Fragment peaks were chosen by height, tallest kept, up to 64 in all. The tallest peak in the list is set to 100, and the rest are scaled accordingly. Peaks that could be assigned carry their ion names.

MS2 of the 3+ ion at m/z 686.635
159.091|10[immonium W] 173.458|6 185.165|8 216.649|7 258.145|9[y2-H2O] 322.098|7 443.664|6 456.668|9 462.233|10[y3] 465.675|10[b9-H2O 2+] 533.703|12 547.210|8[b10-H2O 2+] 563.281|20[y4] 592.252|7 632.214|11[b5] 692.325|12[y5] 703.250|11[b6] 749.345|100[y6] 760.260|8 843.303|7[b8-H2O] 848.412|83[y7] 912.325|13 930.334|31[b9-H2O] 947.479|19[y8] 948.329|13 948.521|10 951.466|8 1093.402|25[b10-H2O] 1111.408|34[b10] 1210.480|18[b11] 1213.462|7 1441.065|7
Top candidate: C(cm)FDHAAGTSYVVGETWEK
Assignment confidence: confident, 99%
Next best: none close
Chemical formula: C91H128N22O31S | Theoretical neutral mass: 2056.8837 Da | Matched intensity: 76% | Bond coverage: 8 of 17 | Residues whose order the peaks leave open: C1-A5, G7-Y10, W16-K18

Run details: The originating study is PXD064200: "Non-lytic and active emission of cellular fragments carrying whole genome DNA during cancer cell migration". In terms of species, the sample is from Mus musculus. Digestion protease: trypsin. Instrument of acquisition: Orbitrap Fusion.